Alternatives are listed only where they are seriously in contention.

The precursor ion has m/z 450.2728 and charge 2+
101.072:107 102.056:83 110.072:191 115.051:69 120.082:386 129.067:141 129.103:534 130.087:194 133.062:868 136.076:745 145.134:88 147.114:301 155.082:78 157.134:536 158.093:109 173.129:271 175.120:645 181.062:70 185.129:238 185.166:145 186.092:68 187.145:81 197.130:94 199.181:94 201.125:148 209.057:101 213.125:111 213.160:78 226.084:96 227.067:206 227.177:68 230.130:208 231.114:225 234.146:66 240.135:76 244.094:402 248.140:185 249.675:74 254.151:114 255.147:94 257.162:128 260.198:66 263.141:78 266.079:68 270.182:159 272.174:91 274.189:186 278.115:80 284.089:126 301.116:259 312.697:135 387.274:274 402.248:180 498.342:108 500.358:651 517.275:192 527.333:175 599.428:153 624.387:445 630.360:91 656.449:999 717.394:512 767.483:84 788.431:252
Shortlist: {"DQGVLIVR": "confident"}
Mods: none
Intensity explained: 33%
Cleavages seen: 6 of 7
Source protein: Small ribosomal subunit protein mS29 (CAALFM_C602370CA, A0A1D8PPW1)
Residues: 427-434
Taxon: Candida albicans
Marked peaks:
101.07 immonium Q
158.09 y_1-17
175.12 y_1
226.08 b_2-18
227.07 b_2-17
244.09 b_2
257.16 y_2-17
270.18 GVL internal
274.19 y_2
284.09 b_3-17
301.12 b_3
387.27 y_3
500.36 y_4
599.43 y_5
656.45 y_6
767.48 y_7-17

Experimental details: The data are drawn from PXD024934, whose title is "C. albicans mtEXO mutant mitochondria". The analysed material came from Candida albicans. Recorded for this sample: material: isolated mitochondria; extract: FASP trypsin digest. The digesting enzyme was trypsin. Instrument = LTQ Orbitrap Elite; fragmentation = HCD.